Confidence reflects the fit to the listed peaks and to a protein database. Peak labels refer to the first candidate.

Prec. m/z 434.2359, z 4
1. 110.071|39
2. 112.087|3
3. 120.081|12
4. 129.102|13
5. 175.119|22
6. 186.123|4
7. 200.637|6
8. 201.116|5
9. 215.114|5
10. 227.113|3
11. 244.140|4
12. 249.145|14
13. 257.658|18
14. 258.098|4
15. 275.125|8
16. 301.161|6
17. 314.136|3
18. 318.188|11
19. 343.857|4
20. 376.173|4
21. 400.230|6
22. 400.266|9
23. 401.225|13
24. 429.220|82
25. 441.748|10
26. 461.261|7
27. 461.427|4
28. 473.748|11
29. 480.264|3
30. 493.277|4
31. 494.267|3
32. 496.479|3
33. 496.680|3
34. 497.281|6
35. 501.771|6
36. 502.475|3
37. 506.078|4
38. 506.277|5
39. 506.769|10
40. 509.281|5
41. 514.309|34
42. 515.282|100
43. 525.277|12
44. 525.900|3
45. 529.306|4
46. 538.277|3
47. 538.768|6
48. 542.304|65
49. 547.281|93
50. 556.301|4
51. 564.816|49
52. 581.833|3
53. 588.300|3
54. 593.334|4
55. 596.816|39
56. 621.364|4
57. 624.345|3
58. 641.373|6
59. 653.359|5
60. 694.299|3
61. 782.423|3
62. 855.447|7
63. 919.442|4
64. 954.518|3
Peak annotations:
mz,ion
112.087,imm. R-NH3
120.081,imm. F
175.119,y1
200.637,y3 2+
215.114,b4 2+
227.113,b2-NH3
244.140,b2
301.161,b3
400.230,y6 2+
400.266,y3
401.225,a4
429.220,b4
441.748,y7-CH4SO 2+
473.748,y7 2+
514.309,a5
515.282,y8-CH4SO 2+
525.277,b5-NH3
529.306,y4
538.277,y8-H2O 2+
538.768,y8-NH3 2+
542.304,b5
547.281,y8 2+
564.816,y9-CH4SO 2+
588.300,y9-NH3 2+
596.816,y9 2+
624.345,b6-NH3
641.373,b6
653.359,y10 2+
782.423,y6-NH3
Top candidate: SRGQIVFM[Oxidation]NREPKR
ID confidence: firm
Mods: oxidation on M8 | Formula: C73H124N26O21S | Monoisotopic mass: 1732.9155 Da | Error: -0.6 ppm | Backbone bonds with an ion: 10 of 13 | Precursor neutral mass: 1732.914 Da | Residues whose order the peaks leave open: S1-R2, N9-R10, P12-K13

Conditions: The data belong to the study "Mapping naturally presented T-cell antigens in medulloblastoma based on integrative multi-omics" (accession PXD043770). Sampled organism(s): Homo sapiens. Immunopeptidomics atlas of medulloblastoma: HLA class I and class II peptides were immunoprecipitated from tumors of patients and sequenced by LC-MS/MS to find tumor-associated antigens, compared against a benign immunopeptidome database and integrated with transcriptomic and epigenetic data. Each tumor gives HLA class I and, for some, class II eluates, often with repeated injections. The peptides were not produced by a protease digestion step. The mass spectrometer used was Orbitrap Fusion Lumos, with HCD as the fragmentation method.